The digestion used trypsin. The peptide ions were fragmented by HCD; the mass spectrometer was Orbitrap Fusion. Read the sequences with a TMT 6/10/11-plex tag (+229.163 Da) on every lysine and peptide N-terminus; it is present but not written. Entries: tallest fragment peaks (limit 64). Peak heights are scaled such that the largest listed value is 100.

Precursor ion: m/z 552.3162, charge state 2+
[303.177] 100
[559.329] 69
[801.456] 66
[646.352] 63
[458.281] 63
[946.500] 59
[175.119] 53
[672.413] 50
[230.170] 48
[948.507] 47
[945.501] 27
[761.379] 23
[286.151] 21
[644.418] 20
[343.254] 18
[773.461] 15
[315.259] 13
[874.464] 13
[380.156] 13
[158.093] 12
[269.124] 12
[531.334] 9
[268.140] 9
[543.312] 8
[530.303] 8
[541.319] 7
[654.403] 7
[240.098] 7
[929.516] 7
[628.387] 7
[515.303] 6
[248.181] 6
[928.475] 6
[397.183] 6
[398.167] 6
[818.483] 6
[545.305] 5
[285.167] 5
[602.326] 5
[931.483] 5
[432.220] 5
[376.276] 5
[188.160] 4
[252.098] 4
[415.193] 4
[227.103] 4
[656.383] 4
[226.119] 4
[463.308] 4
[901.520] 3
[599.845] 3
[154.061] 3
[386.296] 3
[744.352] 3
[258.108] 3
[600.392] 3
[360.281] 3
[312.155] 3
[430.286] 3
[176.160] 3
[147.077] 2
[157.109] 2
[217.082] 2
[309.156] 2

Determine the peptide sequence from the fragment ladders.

The precursor at m/z 552.3162, charge 2+, has a neutral mass of 1102.618 Da.

y ladder as read from the C-terminus, with water plus a proton (19.018) as the base:
y1 175.119: +156.101 = R
y2 303.177: +128.058 = Q
y3 432.220: +129.043 = E
y4 545.305: +113.085 = L/I
y5 646.352: +101.047 = T
y6 761.379: +115.027 = D
Last y ion to MH+: 342.25 = L/I with the terminal +229.16

b series from the N-terminal end, starting value H+ (1.007):
b1 343.254: +342.247 = L/I with the terminal +229.16
b2 458.281: +115.027 = D
b3 559.329: +101.048 = T
b4 672.413: +113.084 = L/I
b5 801.456: +129.043 = E
b6 929.516: +128.060 = Q
Taking water and the last b ion from MH+ leaves 156.10 = R

The peptide matched here is LDTIEQR; its mass is calculated as 1102.619 Da. The masses do not tell L from I, so that choice is not read from the ladders.

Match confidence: confident, 99%
Fragment assignments: 175.119 y1+, 303.177 y2+, 432.220 y3+, 545.305 y4+, 646.352 y5+, 761.379 y6+, 343.254 b1+, 458.281 b2+, 559.329 b3+, 672.413 b4+, 801.456 b5+, 929.516 b6+, 157.109 y1-H2O+, 158.093 y1-NH3+, 285.167 y2-H2O+, 286.151 y2-NH3+, 415.193 y3-NH3+, 744.352 y6-NH3+, 541.319 b3-H2O+, 654.403 b4-H2O+, 315.259 a1+, 430.286 a2+, 531.334 a3+, 644.418 a4+, 773.461 a5+, 901.520 a6+, 543.312 precursor-H2O++, 217.082 internal-DT, 240.098 internal-EQ-H2O, 258.108 internal-EQ, 230.170 intact tag